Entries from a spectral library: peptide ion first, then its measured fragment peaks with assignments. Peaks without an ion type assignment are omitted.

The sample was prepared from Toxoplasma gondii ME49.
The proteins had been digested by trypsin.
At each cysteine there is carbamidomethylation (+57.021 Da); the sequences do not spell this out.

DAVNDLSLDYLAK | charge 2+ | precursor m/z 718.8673
147.113 [136] [y1]
187.074 [649] [b2]
201.121 [126] [y2-NH3]
258.144 [117] [a3]
268.128 [92] [b3-H2O]
286.139 [414] [b3]
400.187 [101] [b4]
494.297 [219] [y4]
722.408 [305] [y6]
809.440 [900] [y7]
922.526 [434] [y8]
1037.549 [489] [y9]
1134.567 [99] [y10-NH3]
1151.592 [999] [y10]
Assignment confidence: 0.99